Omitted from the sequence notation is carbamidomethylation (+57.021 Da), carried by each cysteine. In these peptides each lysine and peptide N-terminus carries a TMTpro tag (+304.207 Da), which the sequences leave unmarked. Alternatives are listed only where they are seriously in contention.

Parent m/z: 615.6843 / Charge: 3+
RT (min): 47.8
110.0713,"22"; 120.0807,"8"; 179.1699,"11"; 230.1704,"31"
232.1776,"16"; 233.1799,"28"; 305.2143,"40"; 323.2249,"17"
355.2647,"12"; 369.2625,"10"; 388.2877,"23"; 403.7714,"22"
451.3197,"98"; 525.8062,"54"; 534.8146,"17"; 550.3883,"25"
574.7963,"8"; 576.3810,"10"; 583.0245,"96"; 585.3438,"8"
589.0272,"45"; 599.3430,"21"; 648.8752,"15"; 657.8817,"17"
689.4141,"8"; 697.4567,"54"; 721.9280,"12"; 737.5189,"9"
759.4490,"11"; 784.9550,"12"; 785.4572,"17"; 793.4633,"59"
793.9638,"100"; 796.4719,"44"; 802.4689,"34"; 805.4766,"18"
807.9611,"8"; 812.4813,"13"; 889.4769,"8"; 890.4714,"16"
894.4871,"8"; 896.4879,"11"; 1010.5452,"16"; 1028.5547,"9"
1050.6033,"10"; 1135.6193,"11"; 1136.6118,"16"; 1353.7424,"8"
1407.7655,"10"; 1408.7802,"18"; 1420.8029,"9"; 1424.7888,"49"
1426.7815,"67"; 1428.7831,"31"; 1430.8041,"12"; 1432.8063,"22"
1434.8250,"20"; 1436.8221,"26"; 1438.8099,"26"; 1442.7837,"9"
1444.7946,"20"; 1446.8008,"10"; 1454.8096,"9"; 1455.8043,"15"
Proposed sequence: KS[Phospho]EDFVK (prob. 99%)
Modified residues: phosphorylation on S2
Elemental formula: C62[13C]21H137N12[15N]6O25P
Monoisotopic mass: 1844.0267 Da
Precursor error: +2.4 ppm
Cleavages seen: 5 of 6
Protein match: Ubiquitin carboxyl-terminal hydrolase 42 (USP42, Q9H9J4)
Residues: 1246-1252
Species: Homo sapiens
Neutral mass: 1844.031 Da
Interpreted peaks:
  451.32 y1
  583.02 precursor-H3PO4+++
  697.46 y3
  525.81 b4-H3PO4++
  305.21 whole tag
  550.39 y2
  403.77 b2-H3PO4++
  599.34 b5-H3PO4++
  1010.55 y6-H3PO4
  648.88 b6-H3PO4++
  812.48 y4
  369.26 b1++
  1050.60 b4-H3PO4
  737.52 b1
  574.80 b4++
  120.08 F immonium

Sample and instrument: Source organism: Homo sapiens. Sample conditions: strain: HEC-50B; material: cells; time: 12 days culture; extract: phosphopeptides (Fe-NTA enrichment); mixed conditions: wild type and MAPK14 knockout, 2D monolayer and 3D spheroid; fraction: 2. Protease for the digest: trypsin. These are HCD spectra acquired on Orbitrap Exploris 480.